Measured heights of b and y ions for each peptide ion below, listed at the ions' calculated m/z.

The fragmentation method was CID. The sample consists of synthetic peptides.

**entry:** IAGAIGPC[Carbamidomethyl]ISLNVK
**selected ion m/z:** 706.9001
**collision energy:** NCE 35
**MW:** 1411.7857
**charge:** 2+
#Peak m/z,Intensity,Ion
242.150,4,b3
313.187,20,b4
360.224,3,y3
426.271,17,b5
465.758,4,y8^2
473.308,3,y4
483.293,10,b6
494.268,3,y9^2
550.810,12,y10^2
560.340,11,y5
586.329,1,y11^2
614.840,7,y12^2
650.358,5,y13^2
673.424,2,y6
740.376,2,b8
853.460,6,b9
930.508,43,y8
940.492,2,b10
987.529,100,y9
1053.576,2,b11
1100.613,22,y10
1167.619,2,b12
1228.672,3,y12
1266.688,3,b13

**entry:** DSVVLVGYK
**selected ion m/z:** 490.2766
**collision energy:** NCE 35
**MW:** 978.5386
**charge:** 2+
#Peak m/z,Intensity,Ion
147.113,1,y1
203.066,10,b2
302.135,18,b3
310.176,6,y2
339.713,2,y6^2
367.198,30,y3
389.247,16,y7^2
401.203,20,b4
432.763,2,y8^2
466.266,25,y4
514.287,11,b5
579.350,50,y5
613.356,15,b6
670.377,5,b7
678.419,100,y6
777.487,31,y7
833.440,6,b8

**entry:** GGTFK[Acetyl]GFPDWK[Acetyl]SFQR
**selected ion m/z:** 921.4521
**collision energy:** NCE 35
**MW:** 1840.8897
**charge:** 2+
#Peak m/z,Intensity,Ion
303.178,1,y2
450.246,3,y3
533.272,6,b5
537.278,16,y4
590.293,3,b6
707.383,10,y5
737.362,14,b7
740.373,7,y11^2
770.367,1,b13^2
813.907,8,y12^2
834.414,2,b8
864.431,2,y13^2
892.941,8,y14^2
893.463,17,y6
949.441,3,b9
1008.490,3,y7
1105.542,100,y8
1135.521,5,b10
1252.611,11,y9
1305.626,9,b11
1309.632,42,y10
1392.658,2,b12
1479.738,4,y11
1539.727,3,b13
1667.785,4,b14

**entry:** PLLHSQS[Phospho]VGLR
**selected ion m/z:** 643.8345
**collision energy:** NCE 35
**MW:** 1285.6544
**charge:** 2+
#Peak m/z,Intensity,Ion
211.144,1,b2
345.224,3,y3
444.293,2,y4
461.287,2,b4
482.224,2,y8^2
538.766,3,y9^2
595.308,100,y10^2
826.382,3,y7
963.441,2,y8
1112.550,1,b10

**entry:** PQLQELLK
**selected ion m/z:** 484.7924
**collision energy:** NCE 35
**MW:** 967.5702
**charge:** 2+
#Peak m/z,Intensity,Ion
147.113,5,y1
226.119,39,b2
260.197,7,y2
339.203,11,b3
373.281,11,y3
436.266,2,y7^2
467.261,14,b4
502.324,7,y4
596.304,11,b5
630.382,20,y5
709.388,11,b6
743.466,100,y6
822.472,10,b7
871.525,18,y7

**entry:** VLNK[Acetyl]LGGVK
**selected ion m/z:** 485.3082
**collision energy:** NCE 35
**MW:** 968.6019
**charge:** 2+
#Peak m/z,Intensity,Ion
147.113,3,y1
213.160,20,b2
246.181,1,y2
303.203,4,y3
327.203,3,b3
360.224,15,y4
379.232,22,y7^2
435.774,18,y8^2
473.308,19,y5
497.308,9,b4
610.392,7,b5
643.414,11,y6
667.414,2,b6
757.457,100,y7
823.504,9,b8
870.541,5,y8

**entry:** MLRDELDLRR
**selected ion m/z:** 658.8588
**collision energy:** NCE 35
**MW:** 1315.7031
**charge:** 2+
#Peak m/z,Intensity,Ion
401.233,13,b3
444.304,48,y3
458.746,3,y7^2
516.260,63,b4
536.797,3,y8^2
559.331,5,y4
571.803,42,b9^2
593.339,3,y9^2
645.302,13,b5
672.415,5,y5
758.387,5,b6
801.458,32,y6
873.413,100,b7
916.485,10,y7
986.498,5,b8
1142.599,66,b9

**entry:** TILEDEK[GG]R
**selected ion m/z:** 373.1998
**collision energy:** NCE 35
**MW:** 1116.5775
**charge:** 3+
#Peak m/z,Intensity,Ion
215.139,21,b2
273.653,1,y3^2
328.223,1,b3
331.167,2,y4^2
395.688,2,y5^2
417.257,2,y2
452.230,100,y6^2
508.772,3,y7^2
661.326,3,y4

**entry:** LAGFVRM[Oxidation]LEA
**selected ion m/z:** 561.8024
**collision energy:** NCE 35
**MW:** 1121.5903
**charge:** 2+
#Peak m/z,Intensity,Ion
185.128,3,b2
219.098,2,y2
242.150,2,b3
389.218,5,b4
396.215,3,b7^2
441.231,2,y7^2
452.757,10,b8^2
469.742,8,y8^2
479.217,4,y4
488.287,7,b5
505.260,6,y9^2
517.279,100,b9^2
635.318,12,y5
644.388,2,b6
734.387,13,y6
791.423,4,b7
881.455,1,y7
904.507,18,b8
938.476,16,y8
1009.514,2,y9

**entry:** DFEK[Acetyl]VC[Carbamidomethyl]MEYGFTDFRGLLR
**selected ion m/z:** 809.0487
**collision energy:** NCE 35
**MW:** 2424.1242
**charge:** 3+
#Peak m/z,Intensity,Ion
263.103,2,b2
281.629,2,b4^2
381.243,4,y6^2
392.145,3,b3
489.280,2,y8^2
562.251,13,b4
562.814,6,y9^2
591.325,5,y10^2
622.752,1,b9^2
661.319,13,b5
672.857,12,y11^2
737.378,10,y12^2
761.478,2,y6
775.321,1,b12^2
802.898,4,y13^2
876.505,1,y7
882.913,100,y14^2
932.448,70,y15^2
952.390,1,b7
1017.500,28,y16^2
1081.433,6,b8
1244.496,1,b9

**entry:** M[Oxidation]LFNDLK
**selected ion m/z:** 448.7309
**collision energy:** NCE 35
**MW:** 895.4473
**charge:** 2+
#Peak m/z,Intensity,Ion
147.113,11,y1
260.197,60,y2
261.127,28,b2
318.671,3,y5^2
375.224,6,y3
408.195,23,b3
489.267,22,y4
522.238,4,b4
636.335,100,y5
637.265,90,b5
749.419,10,y6
750.349,10,b6